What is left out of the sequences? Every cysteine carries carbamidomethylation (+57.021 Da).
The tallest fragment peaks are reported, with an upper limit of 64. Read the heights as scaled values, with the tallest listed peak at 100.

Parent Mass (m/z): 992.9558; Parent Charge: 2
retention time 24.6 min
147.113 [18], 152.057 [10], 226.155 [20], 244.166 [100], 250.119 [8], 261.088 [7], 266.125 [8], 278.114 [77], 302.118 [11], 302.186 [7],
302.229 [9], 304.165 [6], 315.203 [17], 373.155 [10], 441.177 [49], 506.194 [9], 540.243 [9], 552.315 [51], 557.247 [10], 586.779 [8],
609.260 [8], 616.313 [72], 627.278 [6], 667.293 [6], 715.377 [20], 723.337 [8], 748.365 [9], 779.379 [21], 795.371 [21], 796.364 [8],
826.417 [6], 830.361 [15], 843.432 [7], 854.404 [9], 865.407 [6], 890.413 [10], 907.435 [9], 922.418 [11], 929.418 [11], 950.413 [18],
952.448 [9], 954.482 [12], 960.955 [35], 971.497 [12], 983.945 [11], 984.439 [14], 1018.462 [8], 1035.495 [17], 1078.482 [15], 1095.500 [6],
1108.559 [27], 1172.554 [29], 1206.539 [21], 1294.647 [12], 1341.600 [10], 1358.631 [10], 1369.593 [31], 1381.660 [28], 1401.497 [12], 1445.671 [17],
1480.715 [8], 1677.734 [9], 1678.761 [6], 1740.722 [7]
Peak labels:
- 147.113: y1
- 244.166: y2
- 315.203: y3
- 616.313: y6
- 779.379: y7
- 907.435: y8
- 1035.495: y9
- 1172.554: y10
- 586.779: y10²⁺
- 1358.631: y11
- 1445.671: y12
- 723.337: y12²⁺
- 854.404: y14²⁺
- 278.114: b2
- 441.177: b3
- 540.243: b4
- 627.278: b5
- 950.413: b7
- 1078.482: b8
- 1206.539: b9
- 1369.593: b10
- 226.155: y2-H2O
- 552.315: y6-CH4SO
- 715.377: y7-CH4SO
- 843.432: y8-CH4SO
- 890.413: y8-NH3
- 971.497: y9-CH4SO
- 1018.462: y9-NH3
- 1108.559: y10-CH4SO
- 1341.600: y11-NH3
- 1381.660: y12-CH4SO
- 261.088: b2-NH3
- 250.119: a2
- 922.418: a7
- 960.955: precursor-CH4SO²⁺
- 983.945: precursor-H2O²⁺
- 984.439: precursor-NH3²⁺
- 266.125: internal HQ
- 302.118: internal PGM(+15.99)
- 373.155: internal PGM(+15.99)A
- 557.247: internal HQQY
Proposed peptides:
* YNYVSWHQQYPGM(+15.99)APK [95%]
* YNYVSWHQQYP(+15.99)GMAPK [5%]
Positional isomers that this scan does not fully resolve.
PTMs: oxidation on M13
Calculated mass: 1983.8938 Da
Precursor mass error: +1.7 ppm
Intensity explained: 81%
Backbone bonds with an ion: 12 of 15
Neutral mass: 1983.897 Da

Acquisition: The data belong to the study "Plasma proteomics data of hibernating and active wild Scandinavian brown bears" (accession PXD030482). The analysed material came from Ursus arctos arctos. Experimental condition: material: blood plasma (EDTA); extract: 50K MWCO filter permeate. Digested with trypsin. Setup: Q Exactive HF, HCD.